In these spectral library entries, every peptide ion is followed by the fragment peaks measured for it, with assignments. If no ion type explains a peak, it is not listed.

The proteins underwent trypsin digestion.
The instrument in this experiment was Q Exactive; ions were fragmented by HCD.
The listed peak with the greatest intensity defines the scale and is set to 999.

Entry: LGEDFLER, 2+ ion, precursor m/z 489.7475
(84.044, 26) = immonium E-H2O
(86.096, 999) = immonium L/I
(102.055, 71) = immonium E
(120.081, 107) = immonium F
(143.118, 59) = a2
(171.113, 88) = b2
(175.119, 88) = y1
(187.071, 25) = internal GE
(215.139, 22) = internal LE-CO
(217.081, 33) = internal ED-CO
(243.134, 23) = internal LE
(245.077, 34) = internal ED
(300.153, 36) = b3
(304.161, 40) = y2
(417.245, 40) = y3
(564.316, 89) = y4
(679.342, 74) = y5
(808.387, 57) = y6
(865.404, 190) = y7
Confidence: confident

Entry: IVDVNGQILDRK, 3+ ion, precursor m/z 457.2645
(101.071, 76) = immonium Q
(129.103, 222) = y1-H2O
(130.087, 137) = y1-NH3
(147.113, 188) = y1
(172.072, 62) = internal NG
(185.166, 999) = a2
(186.088, 52) = internal GQ
(187.108, 736) = internal VD-CO
(213.160, 192) = b2
(214.119, 58) = internal VN
(215.103, 325) = internal VD
(300.131, 83) = internal NGQ
(303.215, 293) = y2
(314.172, 50) = internal VDV
(328.188, 74) = b3
(329.147, 55) = internal DVN
(386.168, 61) = internal DVNG
(415.249, 49) = y7(2+)
(418.241, 139) = y3
(463.757, 55) = y8-NH3(2+)
(472.272, 228) = y8(2+)
(521.805, 144) = y9(2+)
(531.327, 439) = y4
(570.808, 98) = y10-NH3(2+)
(579.320, 368) = y10(2+)
(628.853, 157) = y11(2+)
(644.412, 360) = y5
(772.469, 75) = y6
(829.493, 327) = y7
(926.516, 116) = y8-NH3
(943.535, 292) = y8
Confidence: confident

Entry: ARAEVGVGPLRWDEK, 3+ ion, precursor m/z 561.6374
(129.103, 207) = y1-H2O
(130.087, 122) = y1-NH3
(147.113, 137) = y1
(157.097, 18) = internal VG
(201.087, 18) = internal AE
(211.120, 71) = b2-NH3
(228.146, 22) = b2
(258.146, 404) = y2-H2O
(276.156, 258) = y2
(282.157, 15) = b3-NH3
(400.232, 21) = a4
(411.198, 23) = b4-NH3
(424.266, 18) = internal GPLR
(428.226, 95) = b4
(472.254, 37) = y7(2+)
(500.765, 71) = y8(2+)
(527.295, 38) = b5
(553.825, 61) = b11(2+)
(555.634, 16) = precursor-H2O(3+)
(555.969, 19) = precursor-H2O(3+) iso1
(556.320, 38) = a6
(577.263, 14) = y4
(578.810, 14) = y10(2+)
(584.317, 428) = b6
(628.351, 20) = y11(2+)
(655.389, 122) = a7
(683.385, 112) = b7
(704.381, 999) = b13(2+)
(712.408, 27) = a8
(733.367, 20) = y5
(740.406, 124) = b8
(768.902, 149) = b14(2+)
(846.447, 21) = y6
(943.502, 76) = y7
(950.544, 14) = b10
(982.513, 36) = y8-H2O
(983.516, 44) = y8-H2O iso1
(1000.522, 128) = y8
Confidence: confident

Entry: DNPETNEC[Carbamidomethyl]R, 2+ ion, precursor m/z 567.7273
(87.055, 47) = immonium N
(88.039, 318) = a1
(175.119, 145) = y1
(199.108, 393) = internal PE-CO
(202.082, 122) = a2
(212.066, 112) = b2-H2O
(213.051, 210) = b2-NH3
(227.102, 422) = internal PE
(230.077, 330) = b2
(310.102, 96) = b3-NH3
(328.150, 85) = internal PET
(335.149, 263) = y2
(439.143, 66) = b4-NH3
(444.189, 280) = y7-H2O(2+)
(453.193, 999) = y7(2+)
(464.191, 130) = y3
(561.209, 50) = y4-NH3
(578.232, 290) = y4
(662.253, 44) = y5-NH3
(679.283, 854) = y5
(790.317, 99) = y6-H2O
(808.325, 422) = y6
(905.377, 704) = y7
Confidence: confident